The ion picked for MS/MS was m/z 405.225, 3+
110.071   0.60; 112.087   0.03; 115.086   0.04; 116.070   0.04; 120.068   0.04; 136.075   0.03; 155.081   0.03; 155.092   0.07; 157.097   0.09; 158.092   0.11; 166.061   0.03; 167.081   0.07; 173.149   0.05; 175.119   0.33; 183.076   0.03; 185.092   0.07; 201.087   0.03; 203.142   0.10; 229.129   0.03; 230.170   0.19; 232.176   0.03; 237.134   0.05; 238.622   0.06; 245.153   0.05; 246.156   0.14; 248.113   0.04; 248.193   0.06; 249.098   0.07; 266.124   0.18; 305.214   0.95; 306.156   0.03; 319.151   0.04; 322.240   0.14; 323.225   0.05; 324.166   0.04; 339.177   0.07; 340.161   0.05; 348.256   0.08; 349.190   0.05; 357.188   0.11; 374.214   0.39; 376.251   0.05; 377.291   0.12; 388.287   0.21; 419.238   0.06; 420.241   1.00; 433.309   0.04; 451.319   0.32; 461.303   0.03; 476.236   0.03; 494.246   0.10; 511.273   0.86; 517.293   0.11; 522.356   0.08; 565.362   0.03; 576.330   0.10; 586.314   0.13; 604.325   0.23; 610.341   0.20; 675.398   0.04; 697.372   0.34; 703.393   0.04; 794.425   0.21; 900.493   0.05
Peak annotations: 175.119 -> y1, 246.156 -> y2, 374.214 -> y3, 511.273 -> y4, 610.341 -> y5, 697.372 -> y6, 349.190 -> y6 2+, 794.425 -> y7, 420.241 -> b1, 517.293 -> b2, 604.325 -> b3, 703.393 -> b4, 158.092 -> y1-NH3, 229.129 -> y2-NH3, 357.188 -> y3-NH3, 494.246 -> y4-NH3, 586.314 -> b3-H2O, 576.330 -> a3, 675.398 -> a4, 157.097 -> internal PS-CO, 167.081 -> internal PS-H2O, 185.092 -> internal PS, 237.134 -> internal VH, 266.124 -> internal HQ, 306.156 -> internal SVH-H2O, 324.166 -> internal SVH, 110.071 -> imm. H, 112.087 -> imm. R-NH3, 305.214 -> intact tag
Putative peptide: [TMTpro]-DPSVHQAR (confident)
Elemental formula: C45[13C]7H85N15[15N]2O16
Monoisotopic mass: 1212.6536 Da
Explained intensity: 73%
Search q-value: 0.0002
Source protein: Tetratricopeptide repeat protein 1 (Ttc1, Q91Z38)
Order taken from the database: none

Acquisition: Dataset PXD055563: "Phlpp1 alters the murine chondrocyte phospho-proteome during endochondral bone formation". The analysed material came from Mus musculus. Conditions of this sample: material: chondrocytes; extract: total protein (unenriched); fraction: 03. The digest was prepared with trypsin. MS used: Orbitrap Fusion Lumos.